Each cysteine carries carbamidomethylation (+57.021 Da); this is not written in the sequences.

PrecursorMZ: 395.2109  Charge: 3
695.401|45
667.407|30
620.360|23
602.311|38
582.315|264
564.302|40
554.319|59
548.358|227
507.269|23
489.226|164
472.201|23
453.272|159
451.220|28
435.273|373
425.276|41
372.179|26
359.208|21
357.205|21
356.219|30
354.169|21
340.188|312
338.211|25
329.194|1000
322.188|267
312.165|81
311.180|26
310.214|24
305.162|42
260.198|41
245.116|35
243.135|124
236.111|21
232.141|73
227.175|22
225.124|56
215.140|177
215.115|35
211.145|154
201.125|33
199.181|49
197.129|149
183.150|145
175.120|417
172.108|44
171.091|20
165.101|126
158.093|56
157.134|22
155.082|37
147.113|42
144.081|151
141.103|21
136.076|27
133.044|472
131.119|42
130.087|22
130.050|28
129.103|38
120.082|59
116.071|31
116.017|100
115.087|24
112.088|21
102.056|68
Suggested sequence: PLELELCPGR (0.99)
Modified residues: only the fixed ones; Chemical formula: C51H86N14O16S; Error: +3.5 ppm; Protein's organism: Homo sapiens; Neutral mass: 1182.611 Da
Ion assignments: 102.056 (immonium E), 112.088 (immonium R-NH3), 133.044 (immonium C(cam)), 155.082 (internal PG), 158.093 (y1-NH3), 165.101 (y3++), 175.120 (y1), 183.150 (a2), 211.145 (b2), 215.115 (y2-NH3), 215.140 (internal LE-CO), 225.124 (internal LE-H2O), 232.141 (y2), 243.135 (internal LE), 245.116 (y4++), 312.165 (y3-NH3), 329.194 (y3), 338.211 (internal LEL-H2O), 340.188 (b3), 354.169 (internal ELE-H2O), 356.219 (internal LEL), 372.179 (internal ELE), 425.276 (a4), 453.272 (b4), 472.201 (y4-NH3), 489.226 (y4), 554.319 (a5), 564.302 (b5-H2O), 582.315 (b5), 602.311 (y5), 667.407 (a6), 695.401 (b6)

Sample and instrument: The sample derives from Homo sapiens. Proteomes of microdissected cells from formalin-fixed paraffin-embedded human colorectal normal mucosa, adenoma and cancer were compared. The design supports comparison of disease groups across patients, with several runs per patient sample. The peptides result from digestion with trypsin. Fragmentation | HCD.